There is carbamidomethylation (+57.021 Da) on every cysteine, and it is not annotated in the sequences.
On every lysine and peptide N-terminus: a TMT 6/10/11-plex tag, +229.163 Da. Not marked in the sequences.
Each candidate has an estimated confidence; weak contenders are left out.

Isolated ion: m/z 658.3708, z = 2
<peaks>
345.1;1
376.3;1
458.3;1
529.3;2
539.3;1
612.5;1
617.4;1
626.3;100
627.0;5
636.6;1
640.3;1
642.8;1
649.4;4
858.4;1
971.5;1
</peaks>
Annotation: [(376.3, "y1"), (539.3, "y2"), (640.3, "y3"), (345.1, "b1"), (458.3, "b2"), (529.3, "b3"), (649.4, "precursor-18^2")]
Call: DLAM[Oxidation]TYK - fairly high, 90%
PTMs: oxidation on M4
Theoretical neutral mass: 1314.7259 Da
Share of listed intensity explained: 10%
Protein's organism: Homo sapiens
Order taken from the database: none

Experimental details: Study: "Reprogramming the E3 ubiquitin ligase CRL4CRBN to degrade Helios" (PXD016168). Sample species: Homo sapiens. Sample conditions: run type: fraction series; strain: Jurkat; material: cells; health: T-cell acute lymphoblastic leukemia cell line; time: 4 hours; tmt channels: vehicle (DMSO) x3, ALV1 1 µM, ALV2 1 µM; fraction: 5. Digestion was done with trypsin. Instrument used: Orbitrap Fusion Lumos. Fragmentation used: CID. Expect fragment mass errors of up to 0.5 m/z.